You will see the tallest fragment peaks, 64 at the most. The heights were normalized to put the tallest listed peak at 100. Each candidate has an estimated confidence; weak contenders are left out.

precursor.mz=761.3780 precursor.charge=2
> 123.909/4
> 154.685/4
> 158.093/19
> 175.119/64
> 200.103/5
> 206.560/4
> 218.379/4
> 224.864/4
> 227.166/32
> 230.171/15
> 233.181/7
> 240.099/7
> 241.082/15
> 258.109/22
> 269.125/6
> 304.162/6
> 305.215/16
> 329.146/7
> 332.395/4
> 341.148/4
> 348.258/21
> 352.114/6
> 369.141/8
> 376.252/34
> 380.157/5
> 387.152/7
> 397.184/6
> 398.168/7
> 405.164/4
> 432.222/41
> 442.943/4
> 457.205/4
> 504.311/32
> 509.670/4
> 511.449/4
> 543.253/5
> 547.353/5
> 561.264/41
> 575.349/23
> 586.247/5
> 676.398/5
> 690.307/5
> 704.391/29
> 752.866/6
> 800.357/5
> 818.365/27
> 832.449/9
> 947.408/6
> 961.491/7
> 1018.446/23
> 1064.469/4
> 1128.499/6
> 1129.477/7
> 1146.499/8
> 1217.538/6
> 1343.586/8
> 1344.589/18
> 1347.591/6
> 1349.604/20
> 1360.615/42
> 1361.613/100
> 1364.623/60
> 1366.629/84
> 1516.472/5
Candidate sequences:
1. (+304.21)-AQAEQEEQER, probability 99%
Modified residues: a TMTpro tag on the N-terminus | Formula: C55[13C]7H101N17[15N]2O25 | Monoisotopic mass: 1520.7392 Da | Matched intensity: 50% | Backbone bonds with an ion: 9 of 9 | Protein: MAP7 domain-containing protein 1 (Map7d1, A0A8I5ZM56) | Position in protein: 671-680 | Protein's organism: Rattus norvegicus | Observed mass: 1520.741 Da
Peak annotations: 158.09 (y1-NH3), 175.12 (y1), 200.10 (int(QA)), 240.10 (int(EQ-H2O)), 258.11 (int(EQ)), 304.16 (y2), 305.22 (cleaved tag), 329.15 (int(QAE)), 348.26 (a1), 369.14 (int(EQE-H2O)), 376.25 (b1), 387.15 (int(EQE)), 432.22 (y3), 457.21 (int(QAEQ)), 504.31 (b2), 543.25 (y4-H2O), 547.35 (a3), 561.26 (y4), 575.35 (b3), 676.40 (a4), 690.31 (y5), 704.39 (b4), 752.87 (prec-NH3++), 800.36 (y6-H2O), 818.37 (y6), 832.45 (b5), 947.41 (y7), 961.49 (b6), 1018.45 (y8), 1128.50 (y9-H2O), 1129.48 (y9-NH3), 1146.50 (y9)

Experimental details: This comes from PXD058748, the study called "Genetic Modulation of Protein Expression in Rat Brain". Sample source (organism): Rattus norvegicus. Sample details: material: whole brain. Digest: trypsin. Precursors were fragmented using HCD; instrument: Orbitrap Fusion.